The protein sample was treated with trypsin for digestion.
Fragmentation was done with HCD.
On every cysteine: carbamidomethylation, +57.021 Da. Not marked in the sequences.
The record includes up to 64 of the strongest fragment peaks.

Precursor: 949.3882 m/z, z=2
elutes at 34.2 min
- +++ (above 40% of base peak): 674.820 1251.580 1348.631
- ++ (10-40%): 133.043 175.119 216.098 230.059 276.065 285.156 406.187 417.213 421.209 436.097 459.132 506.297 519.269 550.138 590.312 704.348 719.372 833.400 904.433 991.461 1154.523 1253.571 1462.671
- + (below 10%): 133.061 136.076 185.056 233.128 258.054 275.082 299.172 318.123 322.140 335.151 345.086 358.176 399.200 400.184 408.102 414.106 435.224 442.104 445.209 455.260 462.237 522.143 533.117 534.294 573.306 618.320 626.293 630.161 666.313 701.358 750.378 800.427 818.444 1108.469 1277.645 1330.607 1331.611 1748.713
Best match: CDCNPPYSAENAIACR
Posterior probability: 99%
Share of listed intensity explained: 71%
Backbone bonds with an ion: 14 of 15
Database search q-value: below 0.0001
Fragment annotation: y12++ = 674.820; y12+ = 1348.631; y11+ = 1251.580; b2+ = 276.065; y3+ = 406.187; y9+ = 991.461; b3+ = 436.097; y8+ = 904.433; a1+ = 133.043; y7+ = 833.400; y10+ = 1154.523; b4+ = 550.138; y13+ = 1462.671; y6+ = 704.348; y5+ = 590.312; y1+ = 175.119; y4+ = 519.269; imm. Y = 136.076; y12-NH3+ = 1331.611; y11++ = 626.293; b5-NH3+ = 630.161; internal CN = 275.082; y2+ = 335.151; a3+ = 408.102; internal NAI = 299.172; internal PPY = 358.176; internal PPYS = 445.209; a4+ = 522.143; b2-H2O+ = 258.054; y12-NH3++ = 666.313; internal YSA = 322.140; y12-H2O+ = 1330.607; b4-NH3+ = 533.117; y2-NH3+ = 318.123